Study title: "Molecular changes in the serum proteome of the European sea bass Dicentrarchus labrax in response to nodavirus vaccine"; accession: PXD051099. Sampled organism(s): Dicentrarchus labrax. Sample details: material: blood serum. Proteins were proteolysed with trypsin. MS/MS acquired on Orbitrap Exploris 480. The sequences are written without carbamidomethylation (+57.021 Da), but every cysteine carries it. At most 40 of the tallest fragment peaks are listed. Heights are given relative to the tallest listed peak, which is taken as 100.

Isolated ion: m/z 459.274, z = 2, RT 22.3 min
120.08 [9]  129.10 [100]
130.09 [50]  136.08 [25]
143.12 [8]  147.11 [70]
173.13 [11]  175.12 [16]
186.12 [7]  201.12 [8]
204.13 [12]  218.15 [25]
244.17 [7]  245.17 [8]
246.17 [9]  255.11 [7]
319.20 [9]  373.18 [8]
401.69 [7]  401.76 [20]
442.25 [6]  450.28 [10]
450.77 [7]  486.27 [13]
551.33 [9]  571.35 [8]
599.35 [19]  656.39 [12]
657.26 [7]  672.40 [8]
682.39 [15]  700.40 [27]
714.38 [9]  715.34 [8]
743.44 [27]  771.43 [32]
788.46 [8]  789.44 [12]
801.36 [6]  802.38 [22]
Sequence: DRLTITAK
Est. probability: 0.99
Also possible: -
Mods: none
Formula: C39H72N12O13
Calculated mass: 916.5342 Da
Cleavages seen: 5 of 7
Protein: Complement component c3-1 (C3, F8R8R0)
Interpreted peaks: y(1) +K at 147.11, y(2) +A at 218.15, y(3) +T at 319.20, y(7)++ at 401.76, b(4) at 486.27, b(5) +I at 599.35, b(6) +T at 700.40, b(7) +A at 771.43, y(1)-H2O at 129.10, y(1)-NH3 at 130.09, y(2)-NH3 at 201.12, b(2)-NH3 at 255.11, b(6)-H2O at 682.39, a(5) at 571.35, a(6) at 672.40, a(7) at 743.44